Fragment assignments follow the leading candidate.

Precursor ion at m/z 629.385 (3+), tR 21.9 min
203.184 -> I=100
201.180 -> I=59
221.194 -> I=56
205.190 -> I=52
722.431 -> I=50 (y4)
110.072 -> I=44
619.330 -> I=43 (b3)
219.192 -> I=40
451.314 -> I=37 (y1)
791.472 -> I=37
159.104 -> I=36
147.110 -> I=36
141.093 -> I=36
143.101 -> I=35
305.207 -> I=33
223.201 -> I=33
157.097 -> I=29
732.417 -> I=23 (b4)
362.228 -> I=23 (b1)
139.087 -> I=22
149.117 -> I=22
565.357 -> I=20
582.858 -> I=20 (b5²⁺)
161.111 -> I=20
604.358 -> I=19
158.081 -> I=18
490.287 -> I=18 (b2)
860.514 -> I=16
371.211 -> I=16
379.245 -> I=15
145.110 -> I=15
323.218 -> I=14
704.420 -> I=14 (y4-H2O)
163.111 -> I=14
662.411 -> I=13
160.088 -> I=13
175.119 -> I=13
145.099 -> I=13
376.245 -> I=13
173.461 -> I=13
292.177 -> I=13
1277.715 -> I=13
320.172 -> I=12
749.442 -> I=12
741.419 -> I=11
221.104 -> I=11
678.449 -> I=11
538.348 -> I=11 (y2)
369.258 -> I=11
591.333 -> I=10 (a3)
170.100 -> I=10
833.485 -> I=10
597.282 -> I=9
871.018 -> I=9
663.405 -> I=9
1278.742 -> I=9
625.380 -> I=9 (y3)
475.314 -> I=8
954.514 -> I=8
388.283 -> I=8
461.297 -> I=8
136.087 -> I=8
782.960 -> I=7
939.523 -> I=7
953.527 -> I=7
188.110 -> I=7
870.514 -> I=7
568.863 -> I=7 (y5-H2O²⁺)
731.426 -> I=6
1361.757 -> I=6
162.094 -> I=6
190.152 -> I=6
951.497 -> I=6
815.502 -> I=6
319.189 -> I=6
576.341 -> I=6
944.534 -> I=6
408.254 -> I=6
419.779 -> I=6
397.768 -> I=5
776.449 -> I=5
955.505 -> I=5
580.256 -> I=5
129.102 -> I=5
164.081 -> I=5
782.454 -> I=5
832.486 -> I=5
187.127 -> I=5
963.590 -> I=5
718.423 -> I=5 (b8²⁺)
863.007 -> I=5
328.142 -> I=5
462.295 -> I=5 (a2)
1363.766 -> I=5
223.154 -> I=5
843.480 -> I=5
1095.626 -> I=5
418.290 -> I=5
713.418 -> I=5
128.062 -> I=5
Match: (+304.21)-GQEIK(+304.21)PSSK(+304.21)
Conf.: 99%
Alternatives: none found
PTMs: an iTRAQ 8-plex tag on the N-terminus, an iTRAQ 8-plex tag on K5 and an iTRAQ 8-plex tag on K9 | Share of listed intensity explained: 17% | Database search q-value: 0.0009 | Peptide ends: one end was not made by the enzyme

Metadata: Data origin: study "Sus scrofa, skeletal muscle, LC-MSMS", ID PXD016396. This one is from Sus scrofa domesticus. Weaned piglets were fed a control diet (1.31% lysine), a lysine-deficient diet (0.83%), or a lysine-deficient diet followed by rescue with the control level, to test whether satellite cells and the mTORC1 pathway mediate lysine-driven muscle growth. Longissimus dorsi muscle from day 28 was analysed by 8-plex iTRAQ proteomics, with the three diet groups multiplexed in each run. Proteolysis: trypsin. Spectra from Orbitrap Fusion, fragmentation method HCD.